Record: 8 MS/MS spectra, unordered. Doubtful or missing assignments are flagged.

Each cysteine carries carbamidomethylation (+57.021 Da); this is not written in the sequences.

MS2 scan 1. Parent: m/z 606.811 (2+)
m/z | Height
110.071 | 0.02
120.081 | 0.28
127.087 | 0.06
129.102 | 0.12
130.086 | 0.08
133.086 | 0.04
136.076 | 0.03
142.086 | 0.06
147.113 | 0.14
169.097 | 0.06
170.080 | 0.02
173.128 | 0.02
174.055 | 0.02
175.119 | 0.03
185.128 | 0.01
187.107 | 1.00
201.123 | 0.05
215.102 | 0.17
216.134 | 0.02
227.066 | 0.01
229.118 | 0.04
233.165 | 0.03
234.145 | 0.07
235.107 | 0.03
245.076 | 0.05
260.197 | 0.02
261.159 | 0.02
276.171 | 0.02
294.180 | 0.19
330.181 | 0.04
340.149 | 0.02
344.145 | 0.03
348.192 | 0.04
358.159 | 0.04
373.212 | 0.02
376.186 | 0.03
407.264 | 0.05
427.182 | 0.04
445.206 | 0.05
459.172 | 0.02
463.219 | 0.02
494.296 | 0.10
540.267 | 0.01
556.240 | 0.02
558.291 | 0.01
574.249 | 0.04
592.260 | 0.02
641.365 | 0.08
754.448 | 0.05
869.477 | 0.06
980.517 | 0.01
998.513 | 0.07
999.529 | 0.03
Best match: DVEDLFSIFK, 0.99
Matched intensity: 80%
Cleavages seen: 8 of 9
Residues whose order the peaks leave open: D1-V2
Identified fragments: 120.081 (imm(F)) | 129.102 (y1-H2O) | 130.086 (y1-NH3) | 147.113 (y1) | 173.128 (int(SI-CO)) | 187.107 (a2) | 201.123 (int(SI)) | 215.102 (b2) | 227.066 (int(ED-H2O)) | 229.118 (int(VE)) | 233.165 (int(LF-CO)) | 235.107 (int(FS)) | 245.076 (int(ED)) | 261.159 (int(LF)) | 276.171 (y2-H2O) | 294.180 (y2) | 330.181 (int(LFS-H2O)) | 340.149 (int(EDL-H2O)) | 344.145 (b3) | 348.192 (int(LFS)) | 358.159 (int(EDL)) | 376.186 (int(DLF)) | 407.264 (y3) | 459.172 (b4) | 463.219 (int(DLFS)) | 494.296 (y4) | 641.365 (y5) | 754.448 (y6) | 869.477 (y7) | 998.513 (y8)

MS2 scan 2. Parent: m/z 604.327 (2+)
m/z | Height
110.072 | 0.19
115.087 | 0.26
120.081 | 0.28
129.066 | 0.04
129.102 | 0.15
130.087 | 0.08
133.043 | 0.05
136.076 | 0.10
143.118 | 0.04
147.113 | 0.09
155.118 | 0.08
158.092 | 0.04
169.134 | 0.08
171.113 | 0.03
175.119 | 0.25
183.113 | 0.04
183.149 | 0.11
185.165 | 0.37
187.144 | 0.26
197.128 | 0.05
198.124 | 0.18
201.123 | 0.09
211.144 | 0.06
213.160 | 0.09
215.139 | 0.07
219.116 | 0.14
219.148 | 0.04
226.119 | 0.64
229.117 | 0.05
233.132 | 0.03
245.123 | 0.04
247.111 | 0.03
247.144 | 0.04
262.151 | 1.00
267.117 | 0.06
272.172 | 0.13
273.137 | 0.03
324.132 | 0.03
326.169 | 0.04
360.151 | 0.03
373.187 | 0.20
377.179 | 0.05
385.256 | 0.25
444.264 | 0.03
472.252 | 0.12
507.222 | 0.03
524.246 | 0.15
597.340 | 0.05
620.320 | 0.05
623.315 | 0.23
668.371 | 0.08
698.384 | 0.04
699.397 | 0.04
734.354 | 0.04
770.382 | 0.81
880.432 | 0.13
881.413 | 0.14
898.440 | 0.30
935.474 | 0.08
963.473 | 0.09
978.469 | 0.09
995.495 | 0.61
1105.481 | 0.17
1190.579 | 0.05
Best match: VLPQFVFN[Deamidated]SR, 0.99
Matched intensity: 66%
Cleavages seen: 8 of 9
Residues whose order the peaks leave open: V1-L2
Identified fragments: 120.081 (imm(F)) | 158.092 (y1-NH3) | 175.119 (y1) | 183.149 (int(LP-CO)) | 185.165 (a2) | 198.124 (int(PQ-CO)) | 211.144 (int(LP)) | 213.160 (b2) | 219.148 (int(FV-CO)) | 226.119 (int(PQ)) | 245.123 (y2-NH3) | 247.144 (int(FV)) | 262.151 (y2) | 360.151 (y3-NH3) | 373.187 (int(PQF)) | 377.179 (y3) | 472.252 (int(PQFV)) | 507.222 (y4-NH3) | 524.246 (y4) | 623.315 (y5) | 734.354 (int(PQFVFN[Deamidated])) | 770.382 (y6) | 880.432 (y7-H2O) | 881.413 (y7-NH3) | 898.440 (y7) | 978.469 (y8-NH3) | 995.495 (y8)

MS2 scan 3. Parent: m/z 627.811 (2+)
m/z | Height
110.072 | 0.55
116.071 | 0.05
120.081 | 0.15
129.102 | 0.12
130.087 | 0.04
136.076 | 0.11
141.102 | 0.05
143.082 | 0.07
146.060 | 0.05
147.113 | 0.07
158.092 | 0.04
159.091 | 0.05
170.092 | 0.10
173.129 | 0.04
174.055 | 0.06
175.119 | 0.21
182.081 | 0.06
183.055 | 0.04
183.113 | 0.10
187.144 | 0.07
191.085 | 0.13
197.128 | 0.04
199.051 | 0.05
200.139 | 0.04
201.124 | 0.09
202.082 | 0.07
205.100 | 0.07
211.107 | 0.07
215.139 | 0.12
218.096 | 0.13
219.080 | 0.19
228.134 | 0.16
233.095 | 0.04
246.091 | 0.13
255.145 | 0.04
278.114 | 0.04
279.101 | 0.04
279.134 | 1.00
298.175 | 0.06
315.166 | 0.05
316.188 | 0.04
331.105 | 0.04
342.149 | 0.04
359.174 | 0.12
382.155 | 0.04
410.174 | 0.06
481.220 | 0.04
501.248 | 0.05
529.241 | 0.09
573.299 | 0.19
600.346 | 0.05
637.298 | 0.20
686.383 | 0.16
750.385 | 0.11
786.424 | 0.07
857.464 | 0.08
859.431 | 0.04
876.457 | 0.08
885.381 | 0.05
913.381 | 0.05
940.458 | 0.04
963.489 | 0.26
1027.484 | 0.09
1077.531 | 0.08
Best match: INSW[Trp->Kynurenin]LSM[Oxidation]VER, 0.90
Matched intensity: 27%
Cleavages seen: 5 of 9
Residues whose order the peaks leave open: I1-N2, S6-E9
Identified fragments: 158.092 (y1-NH3) | 159.091 (imm(W)) | 175.119 (y1) | 200.139 (a2) | 211.107 (b2-NH3) | 228.134 (b2) | 315.166 (b3) | 573.299 (y5-CH4SO) | 637.298 (y5) | 686.383 (y6-CH4SO) | 750.385 (y6) | 876.457 (y7-CH4SO) | 940.458 (y7) | 963.489 (y8-CH4SO) | 1027.484 (y8) | 1077.531 (y9-CH4SO)

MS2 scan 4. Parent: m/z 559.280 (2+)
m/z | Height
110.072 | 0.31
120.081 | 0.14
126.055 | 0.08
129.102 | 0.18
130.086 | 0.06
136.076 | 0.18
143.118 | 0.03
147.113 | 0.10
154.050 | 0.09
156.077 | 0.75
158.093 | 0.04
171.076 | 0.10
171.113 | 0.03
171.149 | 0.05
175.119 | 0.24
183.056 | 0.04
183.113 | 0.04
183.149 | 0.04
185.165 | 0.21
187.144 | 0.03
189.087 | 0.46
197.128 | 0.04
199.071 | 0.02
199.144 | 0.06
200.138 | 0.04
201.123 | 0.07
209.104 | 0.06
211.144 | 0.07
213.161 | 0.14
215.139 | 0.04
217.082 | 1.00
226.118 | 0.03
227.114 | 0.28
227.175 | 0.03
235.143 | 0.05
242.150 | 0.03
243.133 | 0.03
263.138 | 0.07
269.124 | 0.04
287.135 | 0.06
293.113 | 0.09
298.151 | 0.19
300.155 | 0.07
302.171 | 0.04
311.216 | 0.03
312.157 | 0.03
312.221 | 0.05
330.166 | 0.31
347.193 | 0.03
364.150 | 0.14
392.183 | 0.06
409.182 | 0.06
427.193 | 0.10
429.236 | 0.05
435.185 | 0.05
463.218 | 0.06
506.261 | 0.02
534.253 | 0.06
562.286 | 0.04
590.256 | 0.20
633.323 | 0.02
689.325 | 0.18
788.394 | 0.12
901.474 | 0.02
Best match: SEIVVYEAAH, 0.99
Matched intensity: 74%
Cleavages seen: 8 of 9
Residues whose order the peaks leave open: S1-E2
Identified fragments: 110.072 (imm(H)) | 136.076 (imm(Y)) | 156.077 (y1) | 171.149 (int(VV-CO)) | 185.165 (int(IV-CO)) | 189.087 (a2) | 199.071 (b2-H2O) | 199.144 (int(VV)) | 209.104 (y2-H2O) | 213.161 (int(IV)) | 215.139 (int(EI-CO)) | 217.082 (b2) | 227.114 (y2) | 235.143 (int(VY-CO)) | 243.133 (int(EI)) | 263.138 (int(VY)) | 293.113 (int(YE)) | 298.151 (y3) | 302.171 (a3) | 312.157 (b3-H2O) | 330.166 (b3) | 364.150 (int(YEA)) | 392.183 (int(VYE)) | 409.182 (y4-H2O) | 427.193 (y4) | 429.236 (b4) | 435.185 (int(YEAA)) | 463.218 (int(VYEA)) | 590.256 (y5) | 689.325 (y6) | 788.394 (y7) | 901.474 (y8)

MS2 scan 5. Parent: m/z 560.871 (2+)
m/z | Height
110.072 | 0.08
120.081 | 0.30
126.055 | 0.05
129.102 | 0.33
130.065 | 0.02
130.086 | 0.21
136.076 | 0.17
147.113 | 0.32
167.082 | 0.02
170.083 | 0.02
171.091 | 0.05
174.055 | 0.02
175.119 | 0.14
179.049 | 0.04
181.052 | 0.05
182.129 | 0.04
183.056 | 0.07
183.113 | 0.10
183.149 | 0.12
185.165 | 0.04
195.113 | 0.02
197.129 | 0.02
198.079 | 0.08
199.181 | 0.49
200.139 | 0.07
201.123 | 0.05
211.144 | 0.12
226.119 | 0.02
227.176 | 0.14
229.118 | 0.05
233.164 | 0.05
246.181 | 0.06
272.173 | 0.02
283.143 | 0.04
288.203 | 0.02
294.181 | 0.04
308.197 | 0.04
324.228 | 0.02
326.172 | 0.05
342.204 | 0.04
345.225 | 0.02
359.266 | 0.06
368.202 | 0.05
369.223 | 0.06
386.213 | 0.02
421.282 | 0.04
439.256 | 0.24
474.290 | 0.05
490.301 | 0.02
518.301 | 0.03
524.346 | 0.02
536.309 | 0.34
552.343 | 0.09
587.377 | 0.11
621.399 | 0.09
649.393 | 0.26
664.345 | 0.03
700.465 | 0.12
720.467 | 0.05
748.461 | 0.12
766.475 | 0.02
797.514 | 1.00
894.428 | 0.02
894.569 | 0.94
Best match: LLPPLLDIVK, 0.99
Matched intensity: 71%
Cleavages seen: 8 of 9
Residues whose order the peaks leave open: none
Identified fragments: 129.102 (y1-H2O) | 130.086 (y1-NH3) | 147.113 (y1) | 183.149 (int(LP-CO)) | 195.113 (int(PP)) | 199.181 (a2) | 201.123 (int(LD-CO)) | 211.144 (int(LP)) | 227.176 (b2) | 229.118 (int(LD)) | 246.181 (y2) | 308.197 (int(LPP)) | 324.228 (b3) | 342.204 (int(LLD)) | 359.266 (y3) | 421.282 (b4) | 439.256 (int(PLLD)) | 474.290 (y4) | 536.309 (int(PPLLD)) | 552.343 (int(PLLDI)) | 587.377 (y5) | 649.393 (int(PPLLDI)) | 700.465 (y6) | 797.514 (y7) | 894.569 (y8)

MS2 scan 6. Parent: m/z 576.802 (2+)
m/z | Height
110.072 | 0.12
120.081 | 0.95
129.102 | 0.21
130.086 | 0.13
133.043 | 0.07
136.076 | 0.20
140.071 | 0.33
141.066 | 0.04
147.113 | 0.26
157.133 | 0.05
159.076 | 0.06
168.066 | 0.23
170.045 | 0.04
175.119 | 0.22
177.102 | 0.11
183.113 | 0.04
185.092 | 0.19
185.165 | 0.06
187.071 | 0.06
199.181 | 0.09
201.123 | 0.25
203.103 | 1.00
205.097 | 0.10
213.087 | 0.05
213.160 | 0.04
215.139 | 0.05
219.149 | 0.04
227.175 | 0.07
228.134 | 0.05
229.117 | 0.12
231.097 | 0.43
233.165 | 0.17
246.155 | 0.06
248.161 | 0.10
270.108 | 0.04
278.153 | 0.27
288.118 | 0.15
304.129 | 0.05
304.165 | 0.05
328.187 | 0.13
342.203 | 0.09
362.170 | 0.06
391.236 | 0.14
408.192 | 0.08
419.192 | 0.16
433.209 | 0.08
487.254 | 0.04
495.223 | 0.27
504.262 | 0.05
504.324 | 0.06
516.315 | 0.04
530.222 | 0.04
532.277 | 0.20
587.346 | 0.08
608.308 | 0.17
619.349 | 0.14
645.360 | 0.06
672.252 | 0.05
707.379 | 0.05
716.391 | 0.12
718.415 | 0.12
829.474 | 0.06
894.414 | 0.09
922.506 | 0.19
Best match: TEGFVDLIMK, 0.99
Matched intensity: 61%
Cleavages seen: 8 of 9
Residues whose order the peaks leave open: T1-E2
Identified fragments: 120.081 (imm(F)) | 129.102 (y1-H2O) | 130.086 (y1-NH3) | 147.113 (y1) | 159.076 (int(EG-CO)) | 177.102 (int(GF-CO)) | 187.071 (int(EG)) | 199.181 (int(LI-CO)) | 201.123 (int(DL-CO)) | 203.103 (a2) | 205.097 (int(GF)) | 213.087 (b2-H2O) | 227.175 (int(LI)) | 229.117 (int(DL)) | 231.097 (b2) | 270.108 (b3-H2O) | 278.153 (y2) | 288.118 (b3) | 304.165 (int(GFV)) | 328.187 (int(VDL)) | 342.203 (int(DLI)) | 362.170 (int(FVD)) | 391.236 (y3) | 419.192 (int(GFVD)) | 433.209 (int(EGFV)) | 504.324 (y4) | 619.349 (y5) | 718.415 (y6) | 922.506 (y8)

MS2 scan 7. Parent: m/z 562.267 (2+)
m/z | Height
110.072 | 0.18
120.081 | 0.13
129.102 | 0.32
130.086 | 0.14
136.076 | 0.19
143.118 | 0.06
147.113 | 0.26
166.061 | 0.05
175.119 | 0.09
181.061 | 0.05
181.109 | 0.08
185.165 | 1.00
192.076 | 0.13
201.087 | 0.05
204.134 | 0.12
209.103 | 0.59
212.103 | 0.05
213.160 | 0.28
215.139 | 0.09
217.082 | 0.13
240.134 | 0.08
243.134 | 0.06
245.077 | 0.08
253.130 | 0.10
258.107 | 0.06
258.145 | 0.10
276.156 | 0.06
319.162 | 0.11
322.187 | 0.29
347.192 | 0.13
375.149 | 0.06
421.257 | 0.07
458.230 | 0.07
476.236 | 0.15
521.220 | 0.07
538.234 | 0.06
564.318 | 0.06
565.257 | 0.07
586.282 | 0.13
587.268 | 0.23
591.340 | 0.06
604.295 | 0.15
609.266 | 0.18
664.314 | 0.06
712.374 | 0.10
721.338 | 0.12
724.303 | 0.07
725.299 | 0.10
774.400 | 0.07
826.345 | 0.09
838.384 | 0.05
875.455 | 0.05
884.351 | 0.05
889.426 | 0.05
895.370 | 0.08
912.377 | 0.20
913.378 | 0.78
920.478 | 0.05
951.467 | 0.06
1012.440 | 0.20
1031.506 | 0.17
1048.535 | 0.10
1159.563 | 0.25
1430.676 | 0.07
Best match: SENKSATEEK via the M+1 peak, 0.75
Identified fragments: 129.102 (y1-H2O) | 130.086 (y1-NH3) | 147.113 (y1) | 217.082 (b2) | 258.145 (y2-H2O) | 276.156 (y2) | 664.314 (y6) | 774.400 (y7-H2O) | 889.426 (y8-NH3)

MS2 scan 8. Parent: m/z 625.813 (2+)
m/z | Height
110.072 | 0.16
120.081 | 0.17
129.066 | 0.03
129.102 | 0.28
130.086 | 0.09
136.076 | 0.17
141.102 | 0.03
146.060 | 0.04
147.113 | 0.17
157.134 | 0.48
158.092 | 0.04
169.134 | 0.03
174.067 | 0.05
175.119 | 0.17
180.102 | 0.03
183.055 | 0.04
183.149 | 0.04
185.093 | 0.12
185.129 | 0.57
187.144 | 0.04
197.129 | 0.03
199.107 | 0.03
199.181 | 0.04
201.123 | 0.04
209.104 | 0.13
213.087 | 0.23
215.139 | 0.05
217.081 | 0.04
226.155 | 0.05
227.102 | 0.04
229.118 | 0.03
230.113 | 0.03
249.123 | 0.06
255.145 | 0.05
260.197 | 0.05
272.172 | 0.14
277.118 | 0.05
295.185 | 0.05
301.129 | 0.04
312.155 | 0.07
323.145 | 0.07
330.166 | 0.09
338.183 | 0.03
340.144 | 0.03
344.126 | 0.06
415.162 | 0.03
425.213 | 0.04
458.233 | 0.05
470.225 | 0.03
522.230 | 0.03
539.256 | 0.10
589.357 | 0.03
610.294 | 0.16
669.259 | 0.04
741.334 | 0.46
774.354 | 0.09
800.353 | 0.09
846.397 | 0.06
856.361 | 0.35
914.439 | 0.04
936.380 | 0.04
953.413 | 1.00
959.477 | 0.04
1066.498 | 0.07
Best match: ALLPDMANSYR, 0.99
Matched intensity: 59%
Cleavages seen: 9 of 10
Residues whose order the peaks leave open: A1-L2
Identified fragments: 136.076 (imm(Y)) | 157.134 (a2) | 158.092 (y1-NH3) | 175.119 (y1) | 185.093 (int(PD-CO)) | 185.129 (b2) | 213.087 (int(PD)) | 338.183 (y2) | 344.126 (int(PDM)) | 415.162 (int(PDMA)) | 425.213 (y3) | 522.230 (y4-NH3) | 539.256 (y4) | 610.294 (y5) | 741.334 (y6) | 856.361 (y7) | 936.380 (y8-NH3) | 953.413 (y8) | 1066.498 (y9)

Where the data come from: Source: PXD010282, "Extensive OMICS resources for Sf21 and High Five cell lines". Organisms in this study: Spodoptera frugiperda and Trichoplusia ni. Protein digestion was performed with trypsin. Fragment peaks have been charge-reduced to 1+ wherever their charge could be determined.